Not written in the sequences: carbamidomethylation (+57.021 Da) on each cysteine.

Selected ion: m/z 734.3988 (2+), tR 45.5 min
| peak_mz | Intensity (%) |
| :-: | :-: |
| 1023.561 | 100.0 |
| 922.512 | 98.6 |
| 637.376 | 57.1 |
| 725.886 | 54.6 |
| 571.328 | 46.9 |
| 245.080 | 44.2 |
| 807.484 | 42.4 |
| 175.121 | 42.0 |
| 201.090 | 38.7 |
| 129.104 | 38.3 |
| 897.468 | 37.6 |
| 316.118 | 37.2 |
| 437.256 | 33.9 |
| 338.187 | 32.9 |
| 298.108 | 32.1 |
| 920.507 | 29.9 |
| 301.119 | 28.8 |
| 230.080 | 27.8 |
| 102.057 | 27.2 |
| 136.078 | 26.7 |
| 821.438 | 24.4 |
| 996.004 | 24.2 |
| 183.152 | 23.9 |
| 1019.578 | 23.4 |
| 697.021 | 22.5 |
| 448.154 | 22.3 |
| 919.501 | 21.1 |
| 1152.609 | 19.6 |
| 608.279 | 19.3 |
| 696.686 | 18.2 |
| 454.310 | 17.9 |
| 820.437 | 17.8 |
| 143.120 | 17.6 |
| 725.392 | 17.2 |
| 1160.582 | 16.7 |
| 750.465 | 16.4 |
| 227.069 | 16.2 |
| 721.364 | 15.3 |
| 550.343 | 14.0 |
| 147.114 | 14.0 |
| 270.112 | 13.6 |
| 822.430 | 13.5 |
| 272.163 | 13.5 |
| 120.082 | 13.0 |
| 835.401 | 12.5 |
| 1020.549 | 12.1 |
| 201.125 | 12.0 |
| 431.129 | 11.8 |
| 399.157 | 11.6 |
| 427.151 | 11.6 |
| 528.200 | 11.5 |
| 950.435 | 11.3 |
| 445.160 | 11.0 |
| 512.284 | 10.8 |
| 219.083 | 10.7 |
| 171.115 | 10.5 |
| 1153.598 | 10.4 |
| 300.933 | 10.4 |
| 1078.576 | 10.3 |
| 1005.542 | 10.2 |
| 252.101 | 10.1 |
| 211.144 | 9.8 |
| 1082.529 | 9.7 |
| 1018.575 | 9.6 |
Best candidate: RVVTDFFGGVSQR (prob. 90%)
Modifications: none
Calculated mass: 1466.7630 Da
Source protein: Pseudouridine synthase (RAK27_17460, A0AAW9KBC3)
Residues: 82-94
Protein's organism: Carnobacterium maltaromaticum
Peak assignments:
| m/z | ion |
|---|---|
| 175.121 | y1 +R |
| 897.468 | y8 |
| 571.328 | b5 |
| 1078.576 | b10 |
| 725.392 | precursor-H2O++ |
| 725.886 | precursor-NH3++ |
| 120.082 | imm(F) |

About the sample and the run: Recorded for this sample: material: bacterial cells; medium: meat simulation medium; time: exponential growth phase. Digestion enzyme: trypsin. The measurements used Q Exactive HF-X as the mass spectrometer and HCD for fragmentation.